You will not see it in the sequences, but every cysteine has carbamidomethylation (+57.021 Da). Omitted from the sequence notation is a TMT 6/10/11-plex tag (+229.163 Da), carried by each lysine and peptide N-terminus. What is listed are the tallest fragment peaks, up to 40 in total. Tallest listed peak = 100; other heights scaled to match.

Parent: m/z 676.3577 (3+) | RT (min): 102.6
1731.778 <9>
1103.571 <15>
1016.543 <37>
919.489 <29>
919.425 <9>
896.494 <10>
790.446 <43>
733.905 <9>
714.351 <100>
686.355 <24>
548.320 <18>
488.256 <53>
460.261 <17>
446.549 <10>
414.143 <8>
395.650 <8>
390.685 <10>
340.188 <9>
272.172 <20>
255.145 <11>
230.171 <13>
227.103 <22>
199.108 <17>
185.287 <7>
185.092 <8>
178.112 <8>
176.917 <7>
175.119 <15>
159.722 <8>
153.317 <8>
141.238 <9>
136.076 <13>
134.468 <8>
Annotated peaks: 136.076: imm. Y, 175.119: y1, 185.092: internal SP, 199.108: internal EP-CO, 227.103: internal EP, 230.171: intact tag, 255.145: y2-NH3, 272.172: y2, 340.188: internal EPL, 460.261: a2, 488.256: b2, 548.320: y4, 686.355: a4, 714.351: b4, 790.446: y6, 919.489: y7, 1016.543: y8, 1103.571: y9
Likeliest peptide: EEPEPLSPELEYIPR
Confidence: very high
Mods: only the fixed ones
Calculated monoisotopic mass: 2026.0462 Da
Precursor error: +2.5 ppm
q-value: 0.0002
From protein: Probable thioesterase PNKD (Pnkd, Q69ZP3)
Neutral mass: 2026.051 Da

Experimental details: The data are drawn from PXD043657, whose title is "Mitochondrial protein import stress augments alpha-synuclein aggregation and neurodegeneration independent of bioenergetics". Organism: Mus musculus. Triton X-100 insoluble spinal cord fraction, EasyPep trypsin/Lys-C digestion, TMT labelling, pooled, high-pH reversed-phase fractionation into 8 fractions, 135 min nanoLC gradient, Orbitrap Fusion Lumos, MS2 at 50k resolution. Conditions of this sample: material: spinal cord, Triton X-100 insoluble fraction; extract: 0.5% Triton X-100 insoluble fraction. Peptides were generated by digestion with trypsin. The instrument in this experiment was Orbitrap Fusion Lumos.